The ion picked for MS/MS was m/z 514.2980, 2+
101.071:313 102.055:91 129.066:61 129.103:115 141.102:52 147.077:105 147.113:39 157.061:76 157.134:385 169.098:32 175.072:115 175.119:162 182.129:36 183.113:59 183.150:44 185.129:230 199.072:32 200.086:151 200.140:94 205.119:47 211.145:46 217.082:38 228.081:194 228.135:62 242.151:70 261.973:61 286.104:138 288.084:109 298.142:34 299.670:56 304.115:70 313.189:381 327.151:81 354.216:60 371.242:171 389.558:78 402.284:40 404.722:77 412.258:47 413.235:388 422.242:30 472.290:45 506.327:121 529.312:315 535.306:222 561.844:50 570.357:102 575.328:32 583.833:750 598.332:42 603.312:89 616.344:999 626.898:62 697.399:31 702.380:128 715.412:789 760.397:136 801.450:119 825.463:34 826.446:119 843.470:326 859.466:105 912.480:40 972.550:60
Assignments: 175.119: y1, 371.242: y3, 472.290: y4, 529.312: y5, 616.344: y6, 715.412: y7, 843.470: y8, 422.242: y8++, 185.129: b2, 313.189: b3, 412.258: b4, 354.216: y3-NH3, 598.332: y6-H2O, 299.670: y6-H2O++, 697.399: y7-H2O, 825.463: y8-H2O, 826.446: y8-NH3, 413.235: y8-H2O++, 157.134: a2, 200.140: internal-QV-CO, 228.135: internal-QV, 242.151: internal-LQ, 101.071: immonium Q
Assignment: ALQVSGTPVR (almost certain)
Modifications: none
Error: -0.7 ppm
Share of listed intensity explained: 56%
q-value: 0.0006
Source protein: Serine protease HTRA3 (Htra3, Q9D236)
Protein positions: 116-125
Organism: Mus musculus
Measured neutral mass: 1026.581 Da

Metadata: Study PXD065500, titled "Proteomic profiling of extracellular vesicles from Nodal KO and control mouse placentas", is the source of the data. The sample under study is from Mus musculus. Sample conditions: material: placental extracellular vesicles; time: embryonic day 10.5; extract: size exclusion chromatography EVs, gel band. The digestion used trypsin. The mass spectrometer was Orbitrap Fusion.